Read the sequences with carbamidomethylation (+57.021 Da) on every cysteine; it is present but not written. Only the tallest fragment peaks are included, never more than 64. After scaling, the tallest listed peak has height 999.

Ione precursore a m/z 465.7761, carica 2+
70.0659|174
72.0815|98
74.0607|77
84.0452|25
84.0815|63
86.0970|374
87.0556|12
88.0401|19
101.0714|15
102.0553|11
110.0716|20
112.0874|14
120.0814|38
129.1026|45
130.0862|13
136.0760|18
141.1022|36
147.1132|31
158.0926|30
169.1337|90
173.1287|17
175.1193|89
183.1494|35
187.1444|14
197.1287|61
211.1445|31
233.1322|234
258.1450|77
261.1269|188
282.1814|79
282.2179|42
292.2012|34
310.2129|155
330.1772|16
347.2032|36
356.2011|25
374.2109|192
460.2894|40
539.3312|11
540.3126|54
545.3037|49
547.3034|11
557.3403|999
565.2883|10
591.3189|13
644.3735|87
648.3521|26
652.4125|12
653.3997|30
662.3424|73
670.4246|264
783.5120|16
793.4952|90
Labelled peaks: 175.1193 is y1 +R, 347.2032 is y3 +AT, 460.2894 is y4 +L, 557.3403 is y5 +P, 670.4246 is y6 +L, 783.5120 is y7 +L, 261.1269 is b2 +M[Oxidation]L, 374.2109 is b3 +L, 158.0926 is y1-17, 330.1772 is y3-17, 539.3312 is y5-18, 540.3126 is y5-17, 652.4125 is y6-18, 653.3997 is y6-17, 197.1287 is b2-64, 310.2129 is b3-64, 356.2011 is b3-18, 233.1322 is a2, 183.1494 is int LP-28, 211.1445 is int LP, 282.1814 is int PLA, 70.0659 is Imm-P, 74.0607 is Imm-T, 86.0970 is Imm-L/I, 112.0874 is Imm-R-17
Possible sequences:
  M[Oxidation]LLPLATR (secure, 99%)
Modified residues: oxidation on M1
Formula: C41H75N11O11S
Precursor error: +0.9 ppm
Matched intensity: 75%
Cleavages seen: 6 of 7
Protein match: Putative 40s ribosomal protein S10 (G4VIL3)
Taxon: Schistosoma mansoni
Neutral mass: 929.538 Da

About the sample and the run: The origin of the sample is Schistosoma mansoni. The peptides result from digestion with trypsin.